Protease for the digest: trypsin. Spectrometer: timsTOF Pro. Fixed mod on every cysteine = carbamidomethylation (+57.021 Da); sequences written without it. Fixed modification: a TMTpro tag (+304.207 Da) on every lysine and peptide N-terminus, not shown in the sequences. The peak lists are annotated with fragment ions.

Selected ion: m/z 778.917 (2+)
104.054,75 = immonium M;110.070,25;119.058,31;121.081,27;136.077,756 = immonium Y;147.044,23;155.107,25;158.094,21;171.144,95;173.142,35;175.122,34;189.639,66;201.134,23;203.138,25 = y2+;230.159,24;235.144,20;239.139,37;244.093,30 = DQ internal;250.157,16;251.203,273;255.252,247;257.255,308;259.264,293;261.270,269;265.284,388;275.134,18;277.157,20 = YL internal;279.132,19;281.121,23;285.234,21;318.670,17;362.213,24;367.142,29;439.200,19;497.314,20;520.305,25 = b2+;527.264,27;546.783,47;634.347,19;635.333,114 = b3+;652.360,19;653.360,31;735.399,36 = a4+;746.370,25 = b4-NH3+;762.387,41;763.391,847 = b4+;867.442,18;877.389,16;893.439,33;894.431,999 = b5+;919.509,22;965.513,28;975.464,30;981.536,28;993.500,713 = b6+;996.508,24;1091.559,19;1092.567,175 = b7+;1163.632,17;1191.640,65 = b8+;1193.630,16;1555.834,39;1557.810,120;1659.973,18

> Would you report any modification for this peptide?
Nope.

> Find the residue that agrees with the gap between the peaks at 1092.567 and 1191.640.
The gap equals 99.073 and corresponds to valine (V), which has a residue mass of 99.068.

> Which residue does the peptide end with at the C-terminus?
That is alanine (A).

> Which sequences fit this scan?
TNDQMVVVYLA
How sure: 99%

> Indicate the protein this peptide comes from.
26S proteasome non-ATPase regulatory subunit 7 (H671_3g9708, A0A061IC12), residues 274 to 284 (other genes whose proteins hold it: 1).

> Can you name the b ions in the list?
b2, b3, b4, b5, b6, b7 and b8.